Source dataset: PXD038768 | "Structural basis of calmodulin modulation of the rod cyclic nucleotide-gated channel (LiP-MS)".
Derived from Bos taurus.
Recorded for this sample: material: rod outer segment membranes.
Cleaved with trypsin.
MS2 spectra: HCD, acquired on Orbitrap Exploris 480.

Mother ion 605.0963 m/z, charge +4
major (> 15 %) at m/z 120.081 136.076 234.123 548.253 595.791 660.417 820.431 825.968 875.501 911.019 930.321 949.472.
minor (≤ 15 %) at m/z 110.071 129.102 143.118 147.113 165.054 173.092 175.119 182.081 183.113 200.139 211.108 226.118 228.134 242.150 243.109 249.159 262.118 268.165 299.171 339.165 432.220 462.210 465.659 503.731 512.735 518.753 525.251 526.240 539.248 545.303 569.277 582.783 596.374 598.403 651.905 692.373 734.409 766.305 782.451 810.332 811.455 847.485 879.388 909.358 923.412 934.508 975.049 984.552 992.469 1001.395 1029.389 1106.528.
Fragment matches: 129.102 [y1-H2O], 147.113 [y1], 200.139 [y5+++], 211.108 [b2-NH3], 228.134 [b2], 242.150 [internal AGL], 243.109 [internal NAG], 299.171 [b3], 339.165 [b4-NH3], 598.403 [y5], 651.905 [y11-NH3++], 660.417 [y11++], 782.451 [y13++], 825.968 [y14++], 875.501 [y15++], 911.019 [y16++], 975.049 [y17++]
Possible peptides:
1. LNAGLQAVSEDPRLQVQVVRPK: 0.90
Formula: C105H181N33O32 | Precursor mass error: +0.4 ppm | Share of listed intensity explained: 33% | Source protein: Retinol-binding protein 3 (RBP3, P12661) | Location: 372-393 | Species: Bos taurus | Observed mass: 2416.356 Da